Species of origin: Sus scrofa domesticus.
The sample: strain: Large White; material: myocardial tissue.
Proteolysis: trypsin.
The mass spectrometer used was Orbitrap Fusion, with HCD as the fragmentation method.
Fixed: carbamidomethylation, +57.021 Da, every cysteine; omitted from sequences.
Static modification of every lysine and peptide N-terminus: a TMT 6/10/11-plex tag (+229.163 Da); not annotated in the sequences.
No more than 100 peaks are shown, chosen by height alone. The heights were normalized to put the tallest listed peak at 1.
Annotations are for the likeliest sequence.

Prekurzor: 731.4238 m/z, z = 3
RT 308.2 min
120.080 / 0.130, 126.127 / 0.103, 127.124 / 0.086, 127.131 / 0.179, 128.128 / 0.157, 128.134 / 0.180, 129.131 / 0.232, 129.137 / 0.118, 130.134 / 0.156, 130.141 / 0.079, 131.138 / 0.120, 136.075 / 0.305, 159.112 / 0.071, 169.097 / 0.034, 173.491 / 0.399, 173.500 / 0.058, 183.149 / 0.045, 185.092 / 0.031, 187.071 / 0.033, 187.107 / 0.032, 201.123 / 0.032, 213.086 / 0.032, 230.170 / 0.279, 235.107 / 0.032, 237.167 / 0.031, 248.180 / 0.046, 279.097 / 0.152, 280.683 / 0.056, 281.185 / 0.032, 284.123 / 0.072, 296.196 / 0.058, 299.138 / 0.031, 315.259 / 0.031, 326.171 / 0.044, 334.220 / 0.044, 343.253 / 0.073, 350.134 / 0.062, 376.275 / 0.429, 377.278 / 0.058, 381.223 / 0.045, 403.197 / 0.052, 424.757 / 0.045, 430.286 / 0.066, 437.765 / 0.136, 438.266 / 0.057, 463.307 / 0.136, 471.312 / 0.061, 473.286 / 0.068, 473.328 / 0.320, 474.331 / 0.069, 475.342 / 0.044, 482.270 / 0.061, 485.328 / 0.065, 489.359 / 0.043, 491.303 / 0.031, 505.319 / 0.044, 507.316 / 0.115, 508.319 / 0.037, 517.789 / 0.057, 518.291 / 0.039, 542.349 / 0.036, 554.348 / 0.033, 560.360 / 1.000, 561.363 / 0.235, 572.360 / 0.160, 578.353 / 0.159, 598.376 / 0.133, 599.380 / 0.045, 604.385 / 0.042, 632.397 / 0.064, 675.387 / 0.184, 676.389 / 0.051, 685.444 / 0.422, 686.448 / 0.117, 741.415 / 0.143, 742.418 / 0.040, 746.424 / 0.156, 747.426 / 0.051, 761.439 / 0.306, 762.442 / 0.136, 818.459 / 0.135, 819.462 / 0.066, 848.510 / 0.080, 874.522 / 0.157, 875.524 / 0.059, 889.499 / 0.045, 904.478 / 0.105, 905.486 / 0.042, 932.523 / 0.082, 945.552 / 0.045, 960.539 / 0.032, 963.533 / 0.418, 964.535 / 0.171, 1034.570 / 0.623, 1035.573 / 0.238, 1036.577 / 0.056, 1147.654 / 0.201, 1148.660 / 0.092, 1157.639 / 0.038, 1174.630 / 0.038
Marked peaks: 560.360 y3, 1034.570 b7, 376.275 y1, 685.444 b4, 963.533 b6, 136.075 imm. Y, 230.170 cleaved tag, 1035.573 b7+i, 561.363 y3+i, 129.131 reporter, 1147.654 b8, 675.387 y4, 128.134 reporter, 127.131 reporter, 964.535 b6+i, 572.360 b3, 128.128 reporter, 746.424 y5, 130.134 reporter, 279.097 int YD, 463.307 y2, 131.138 reporter, 129.137 reporter, 686.448 b4+i, 126.127 reporter, 1148.660 b8+i, 127.124 reporter, 932.523 y7, 848.510 b5, 130.141 reporter, 343.253 b1, 284.123 int ADP, 159.112 int SV-CO, 350.134 int YDA, 471.312 b2, 377.278 y1+i, 280.683 y3^2, 1036.577 b7+2i, 676.389 y4+i, 747.426 y5+i, 542.349 y3-H2O, 169.097 int SV-H2O, 187.071 int DA, 554.348 b3-H2O, 187.107 int SV, 281.185 y3^2+i, 201.123 int IS, 213.086 int DP, 185.092 int PS, 315.259 a1
Call: LQTLYDALISVADPSK [0.99]
Share of listed intensity explained: 65%
Backbone bonds with an ion: 14 of 15
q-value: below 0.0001
Residues whose order the peaks leave open: S10-V11
Probable co-eluting peptide: SIPAYLAETLYYAMK (3+), giving 430.286 b2, 507.316 y2, 578.353 y3, 598.376 b4, 741.415 y4, 761.439 b5, 874.522 b6, 904.478 y5